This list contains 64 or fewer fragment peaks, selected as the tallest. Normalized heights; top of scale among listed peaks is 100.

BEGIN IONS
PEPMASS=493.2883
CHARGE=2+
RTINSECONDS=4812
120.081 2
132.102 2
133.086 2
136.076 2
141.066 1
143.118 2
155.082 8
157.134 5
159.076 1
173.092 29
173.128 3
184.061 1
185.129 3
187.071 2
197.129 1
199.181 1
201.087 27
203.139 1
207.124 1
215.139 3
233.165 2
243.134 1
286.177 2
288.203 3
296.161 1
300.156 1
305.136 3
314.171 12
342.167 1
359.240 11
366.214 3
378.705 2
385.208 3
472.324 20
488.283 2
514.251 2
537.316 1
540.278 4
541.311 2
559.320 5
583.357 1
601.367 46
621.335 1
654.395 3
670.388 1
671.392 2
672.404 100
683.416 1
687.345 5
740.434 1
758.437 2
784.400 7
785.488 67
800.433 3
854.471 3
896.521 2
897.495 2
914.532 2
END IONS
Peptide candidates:
* AEIAEIARL, 0.99
Modified residues: none; Molecular formula: C43H76N12O14; Monoisotopic mass: 984.5604 Da; Precursor error: +1.7 ppm; Cleavages seen: 8 of 8; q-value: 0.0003; From protein: Centrosomal protein of 170 kDa protein B (CEP170B, Q9Y4F5); Protein positions: 1321-1329; Species: Homo sapiens; Observed mass: 984.562 Da; Stretches of unproven order: none
Peak annotations: 132.102 y1, 157.134 internal IA-28, 173.092 a2, 185.129 internal IA, 201.087 b2, 215.139 internal EI-28, 243.134 internal EI, 286.177 a3, 288.203 y2, 296.161 b3-18, 314.171 b3, 359.240 y3, 385.208 b4, 472.324 y4, 514.251 b5, 583.357 y5-18, 601.367 y5, 654.395 y6-18, 672.404 y6, 785.488 y7, 854.471 b8, 896.521 y8-18, 914.532 y8
Probably co-isolated: GELFSSPHL/2 at m/z 493.75, with 187.071 b2, 300.156 b3, 366.214 y3, 540.278 y5, 687.345 y6, 800.433 y7

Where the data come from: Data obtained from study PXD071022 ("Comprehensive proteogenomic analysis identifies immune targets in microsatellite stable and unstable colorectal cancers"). Source organism: Homo sapiens. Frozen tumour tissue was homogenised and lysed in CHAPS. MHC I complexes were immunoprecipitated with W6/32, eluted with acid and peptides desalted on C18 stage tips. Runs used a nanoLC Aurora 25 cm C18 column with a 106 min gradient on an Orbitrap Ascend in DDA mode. The sample: material: primary tumor tissue (colon); clinical group: colorectal adenocarcinoma; extract: HLA class I peptides (W6/32 immunoprecipitation). Note that the peptides were measured with no protease digestion. Instrument used: Orbitrap Ascend.